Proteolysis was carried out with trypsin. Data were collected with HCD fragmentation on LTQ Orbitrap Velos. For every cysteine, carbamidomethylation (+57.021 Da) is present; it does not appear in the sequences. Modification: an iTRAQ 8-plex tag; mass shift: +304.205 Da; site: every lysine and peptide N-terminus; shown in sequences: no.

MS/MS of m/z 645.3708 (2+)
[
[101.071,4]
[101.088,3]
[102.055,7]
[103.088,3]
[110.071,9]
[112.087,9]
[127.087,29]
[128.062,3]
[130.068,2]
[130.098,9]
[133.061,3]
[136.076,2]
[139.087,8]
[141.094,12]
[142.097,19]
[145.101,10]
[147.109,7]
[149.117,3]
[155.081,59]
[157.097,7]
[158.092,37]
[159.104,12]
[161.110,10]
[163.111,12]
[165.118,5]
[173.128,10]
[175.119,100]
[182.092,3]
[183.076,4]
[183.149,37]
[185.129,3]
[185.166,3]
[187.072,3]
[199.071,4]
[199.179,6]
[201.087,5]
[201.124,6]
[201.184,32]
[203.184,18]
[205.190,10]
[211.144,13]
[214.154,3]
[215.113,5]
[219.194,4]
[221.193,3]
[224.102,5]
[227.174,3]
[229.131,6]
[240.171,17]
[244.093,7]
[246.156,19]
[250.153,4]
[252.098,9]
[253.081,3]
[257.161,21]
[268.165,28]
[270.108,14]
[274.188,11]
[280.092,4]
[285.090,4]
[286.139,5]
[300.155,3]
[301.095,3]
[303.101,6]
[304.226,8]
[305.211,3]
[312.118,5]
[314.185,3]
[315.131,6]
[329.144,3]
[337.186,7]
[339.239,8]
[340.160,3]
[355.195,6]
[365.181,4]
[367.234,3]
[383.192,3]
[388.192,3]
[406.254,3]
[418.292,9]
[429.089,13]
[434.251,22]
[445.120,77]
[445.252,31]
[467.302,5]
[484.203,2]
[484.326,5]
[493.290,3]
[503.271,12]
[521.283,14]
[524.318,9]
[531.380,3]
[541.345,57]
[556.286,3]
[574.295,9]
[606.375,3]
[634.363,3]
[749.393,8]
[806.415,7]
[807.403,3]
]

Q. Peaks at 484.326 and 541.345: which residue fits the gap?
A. The residue matching the gap of 57.019 is glycine (G), residue mass 57.021.

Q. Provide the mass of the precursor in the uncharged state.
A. Neutral mass = 2 × (m/z − 1.00728) = 1288.727 Da.

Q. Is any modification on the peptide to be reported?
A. No modification to report.

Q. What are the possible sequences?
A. ESLDGPIVR - high, 99%

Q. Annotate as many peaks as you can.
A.
y1	175.119
y2	274.188
y4	484.326
y5	541.345
b1	434.251
b2	521.283
b3	634.363
b4	749.393
b5	806.415
y1-NH3	158.092
y2-NH3	257.161
y4-NH3	467.302
y5-NH3	524.318
b2-H2O	503.271
a1	406.254
a2	493.290
a3	606.375
int GPI	268.165
int DGP	270.108
int LDG	286.139
int GPIV	367.234
int LDGP	383.192
imm. E	102.055
imm. R-NH3	112.087
cleaved tag	305.211

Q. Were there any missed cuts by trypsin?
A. Zero.

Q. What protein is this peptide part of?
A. Serine/threonine-protein kinase/endoribonuclease IRE1 (Ern1, A0A0G2K2H4, Rattus norvegicus), residues 852 to 860; the same sequence is also encoded elsewhere (other genes: 1).

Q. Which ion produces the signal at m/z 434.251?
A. That's b1 at m/z 434.251, in other words the first residue (E), charge 1+.